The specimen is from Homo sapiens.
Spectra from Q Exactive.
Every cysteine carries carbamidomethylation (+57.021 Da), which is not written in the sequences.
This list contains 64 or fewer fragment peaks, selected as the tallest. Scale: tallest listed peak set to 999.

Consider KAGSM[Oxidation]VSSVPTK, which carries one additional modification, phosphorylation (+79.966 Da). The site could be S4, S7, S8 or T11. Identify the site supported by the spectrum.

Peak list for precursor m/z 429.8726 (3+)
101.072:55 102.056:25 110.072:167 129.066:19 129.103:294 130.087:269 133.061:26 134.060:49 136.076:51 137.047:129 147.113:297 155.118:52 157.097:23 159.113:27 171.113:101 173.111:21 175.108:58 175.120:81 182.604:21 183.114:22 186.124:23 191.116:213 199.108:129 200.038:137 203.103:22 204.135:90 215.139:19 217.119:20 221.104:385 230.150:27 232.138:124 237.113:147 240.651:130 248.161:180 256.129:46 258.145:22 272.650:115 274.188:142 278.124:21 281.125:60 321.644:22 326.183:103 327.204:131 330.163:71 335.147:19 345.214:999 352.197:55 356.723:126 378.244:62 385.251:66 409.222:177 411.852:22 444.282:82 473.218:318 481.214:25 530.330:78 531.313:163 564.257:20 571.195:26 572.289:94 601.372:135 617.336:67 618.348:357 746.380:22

Fits S4, not S7: b(5) at 571.195 and y(6) at 618.348. The ions y(5) at 531.313, b(5) at 571.195 and y(6) at 618.348 fit S4 and not S8. S4 fits y(2) at 248.161, y(3) at 345.214 and y(6) at 618.348; the alternative, T11, fails to. The modification resides on S4; written in full, KAGS[Phospho]M[Oxidation]VSSVPTK.

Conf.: near certain, 99%
What each peak is:
  101.072 AG-CO internal
  129.066 AG internal
  129.103 y(1)-H2O
  130.087 y(1)-NH3
  147.113 y(1)
  171.113 PT-CO internal
  173.111 y(3)²⁺
  183.114 b(2)-NH3
  199.108 PT internal
  230.150 y(2)-H2O
  237.113 b(5)-H3PO4²⁺
  248.161 y(2)
  326.183 b(4)-H3PO4
  327.204 y(3)-H2O
  330.163 b(7)-H3PO4²⁺
  345.214 y(3)
  444.282 y(4)
  473.218 b(5)-H3PO4
  531.313 y(5)
  571.195 b(5)
  572.289 b(6)-H3PO4
  618.348 y(6)